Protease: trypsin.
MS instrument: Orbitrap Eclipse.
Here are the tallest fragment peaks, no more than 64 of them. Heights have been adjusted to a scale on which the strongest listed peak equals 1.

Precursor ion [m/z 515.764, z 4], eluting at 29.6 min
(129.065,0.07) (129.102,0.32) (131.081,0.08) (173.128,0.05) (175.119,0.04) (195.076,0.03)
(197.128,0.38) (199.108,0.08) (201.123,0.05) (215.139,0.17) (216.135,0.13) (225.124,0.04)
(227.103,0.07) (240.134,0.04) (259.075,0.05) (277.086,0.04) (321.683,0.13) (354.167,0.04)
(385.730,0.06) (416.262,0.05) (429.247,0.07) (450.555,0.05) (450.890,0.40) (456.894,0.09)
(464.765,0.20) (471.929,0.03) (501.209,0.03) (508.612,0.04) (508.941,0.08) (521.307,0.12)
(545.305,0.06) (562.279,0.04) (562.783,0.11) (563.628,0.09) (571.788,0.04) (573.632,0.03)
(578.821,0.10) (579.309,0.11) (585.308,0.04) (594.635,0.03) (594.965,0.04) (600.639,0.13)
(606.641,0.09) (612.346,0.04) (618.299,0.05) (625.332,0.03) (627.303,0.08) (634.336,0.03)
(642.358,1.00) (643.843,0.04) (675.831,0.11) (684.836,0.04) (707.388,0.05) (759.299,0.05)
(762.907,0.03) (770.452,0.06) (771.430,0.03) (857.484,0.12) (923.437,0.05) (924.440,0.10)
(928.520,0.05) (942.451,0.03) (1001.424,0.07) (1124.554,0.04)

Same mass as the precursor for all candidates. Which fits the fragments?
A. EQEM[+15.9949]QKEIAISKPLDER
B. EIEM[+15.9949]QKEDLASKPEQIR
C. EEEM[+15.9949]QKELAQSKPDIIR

Result: B, EIEM[+15.9949]QKEDLASKPEQIR. Matching the b and y ions to the spectrum gives 1 for A, 17 for B and 1 for C.

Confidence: almost certain
Fragment annotation: 175.119: y1 | 199.108: internal PE-CO | 215.139: a2 | 216.135: internal SK | 225.124: b2-H2O | 227.103: internal PE | 259.075: internal EM[+15.9949]-H2O | 277.086: internal EM[+15.9949] | 321.683: y5^2 | 354.167: b3-H2O | 385.730: y6^2 | 416.262: y3 | 429.247: y7^2 | 464.765: y8^2 | 471.929: y12^3 | 521.307: y9^2 | 545.305: y4 | 563.628: y14^3 | 578.821: y10^2 | 606.641: y15^3 | 625.332: y5-NH3 | 634.336: y11-H2O^2 | 642.358: y5 | 707.388: y12^2 | 762.907: y13-NH3^2 | 770.452: y6 | 857.484: y7 | 928.520: y8 | 1001.424: b8-H2O